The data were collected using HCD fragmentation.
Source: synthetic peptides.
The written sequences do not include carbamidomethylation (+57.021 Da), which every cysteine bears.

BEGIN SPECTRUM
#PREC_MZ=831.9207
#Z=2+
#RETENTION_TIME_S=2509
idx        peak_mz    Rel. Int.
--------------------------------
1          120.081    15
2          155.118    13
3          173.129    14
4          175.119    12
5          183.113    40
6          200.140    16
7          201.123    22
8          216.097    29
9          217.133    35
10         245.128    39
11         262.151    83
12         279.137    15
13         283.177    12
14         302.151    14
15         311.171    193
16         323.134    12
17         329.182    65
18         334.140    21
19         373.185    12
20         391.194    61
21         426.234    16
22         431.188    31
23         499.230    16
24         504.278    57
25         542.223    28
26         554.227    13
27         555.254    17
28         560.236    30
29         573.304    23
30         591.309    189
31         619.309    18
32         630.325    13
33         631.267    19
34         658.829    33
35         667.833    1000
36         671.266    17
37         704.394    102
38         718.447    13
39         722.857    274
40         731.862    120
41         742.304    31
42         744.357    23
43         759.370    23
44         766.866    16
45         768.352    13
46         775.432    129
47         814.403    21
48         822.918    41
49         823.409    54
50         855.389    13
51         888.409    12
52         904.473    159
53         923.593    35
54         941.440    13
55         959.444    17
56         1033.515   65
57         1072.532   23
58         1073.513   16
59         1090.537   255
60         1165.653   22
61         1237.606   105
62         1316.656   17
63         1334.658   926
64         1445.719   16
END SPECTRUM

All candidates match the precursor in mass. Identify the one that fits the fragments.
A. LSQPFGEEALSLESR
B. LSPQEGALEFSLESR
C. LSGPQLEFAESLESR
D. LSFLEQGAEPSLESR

Select A (LSQPFGEEALSLESR). A count of matched b and y ions gives 24 for A, 11 for B, 8 for C and 9 for D.

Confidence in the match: secure
Fragment annotation: 667.83 [y12²⁺] | 1334.66 [y12] | 722.86 [y13-H2O²⁺] | 1090.54 [y10] | 311.17 [b3-H2O] | 591.31 [y5] | 904.47 [y8] | 775.43 [y7] | 731.86 [y13²⁺] | 1237.61 [y11] | 704.39 [y6] | 262.15 [y2] | 329.18 [b3] | 1033.52 [y9] | 391.19 [y3] | 504.28 [y4] | 823.41 [parent-NH3²⁺] | 822.92 [parent-H2O²⁺] | 183.11 [b2-H2O] | 245.13 [internal PF] | 217.13 [internal PF-CO] | 658.83 [y12-H2O²⁺] | 560.24 [internal PFGEE] | 216.10 [internal SQ] | 573.30 [b5] | 759.37 [b7] | 1072.53 [b10] | 201.12 [b2] | 334.14 [internal FGE] | 619.31 [y11²⁺] | 1316.66 [y12-H2O] | 959.44 [b9] | 766.87 [y14-NH3²⁺] | 1073.51 [y10-NH3] | 426.23 [b4] | 120.08 [imm F] | 302.15 [internal PFG] | 173.13 [a2] | 941.44 [b9-H2O] | 630.33 [b6] | 175.12 [y1] | 373.19 [y3-H2O] | 888.41 [b8]